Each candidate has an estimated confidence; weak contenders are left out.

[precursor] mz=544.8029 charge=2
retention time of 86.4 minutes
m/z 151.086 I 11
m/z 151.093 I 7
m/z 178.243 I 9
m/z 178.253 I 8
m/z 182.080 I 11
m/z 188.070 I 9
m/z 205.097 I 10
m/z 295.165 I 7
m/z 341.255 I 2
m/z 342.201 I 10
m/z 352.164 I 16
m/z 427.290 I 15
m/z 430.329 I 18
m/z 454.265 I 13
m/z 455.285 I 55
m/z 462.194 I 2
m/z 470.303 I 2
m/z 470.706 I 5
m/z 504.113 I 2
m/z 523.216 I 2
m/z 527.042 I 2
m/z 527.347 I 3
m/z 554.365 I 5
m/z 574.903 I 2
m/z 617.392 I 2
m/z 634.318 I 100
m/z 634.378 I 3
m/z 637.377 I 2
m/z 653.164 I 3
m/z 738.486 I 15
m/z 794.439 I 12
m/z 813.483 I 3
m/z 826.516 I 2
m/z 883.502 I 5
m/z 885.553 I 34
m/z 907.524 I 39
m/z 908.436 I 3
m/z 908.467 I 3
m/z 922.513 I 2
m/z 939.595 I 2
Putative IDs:
  ILDIPNQLY: very strong
Calculated mass: 1087.5914 Da
Precursor mass error: -0.1 ppm
Matched intensity: 54%
Cleavages seen: 4 of 8
Precursor neutral mass: 1087.591 Da
Ion assignments:
m/z 151.086 I 11 "none"
m/z 151.093 I 7 "none"
m/z 178.243 I 9 "none"
m/z 178.253 I 8 "none"
m/z 182.080 I 11 "y1"
m/z 188.070 I 9 "none"
m/z 205.097 I 10 "none"
m/z 295.165 I 7 "y2"
m/z 341.255 I 2 "none"
m/z 342.201 I 10 "b3"
m/z 352.164 I 16 "none"
m/z 427.290 I 15 "a4"
m/z 430.329 I 18 "none"
m/z 454.265 I 13 "none"
m/z 455.285 I 55 "b4"
m/z 462.194 I 2 "none"
m/z 470.303 I 2 "none"
m/z 470.706 I 5 "none"
m/z 504.113 I 2 "none"
m/z 523.216 I 2 "none"
m/z 527.042 I 2 "none"
m/z 527.347 I 3 "none"
m/z 554.365 I 5 "none"
m/z 574.903 I 2 "none"
m/z 617.392 I 2 "none"
m/z 634.318 I 100 "y5"
m/z 634.378 I 3 "none"
m/z 637.377 I 2 "none"
m/z 653.164 I 3 "none"
m/z 738.486 I 15 "none"
m/z 794.439 I 12 "b7"
m/z 813.483 I 3 "none"
m/z 826.516 I 2 "none"
m/z 883.502 I 5 "none"
m/z 885.553 I 34 "none"
m/z 907.524 I 39 "b8"
m/z 908.436 I 3 "none"
m/z 908.467 I 3 "none"
m/z 922.513 I 2 "none"
m/z 939.595 I 2 "none"
Looks chimeric with: KVLGGVALFW (2+, m/z 545.33): y1 205.097, b3 341.255, y2 352.164, b6 554.365, b8 738.486, b9 885.553

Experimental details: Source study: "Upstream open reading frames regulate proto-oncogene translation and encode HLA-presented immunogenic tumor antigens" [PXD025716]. The sample analysed here came from Homo sapiens. Conditions of this sample: material: CD34-enriched hematopoietic progenitor cells from mobilized blood; clinical group: benign (no hematological malignancy); extract: HLA class I peptides (W6/32 immunoaffinity); method: nano-LC-MS/MS, Orbitrap Fusion Lumos, CID, positive. No protease was added before measurement. Ion dissociation was performed by CID.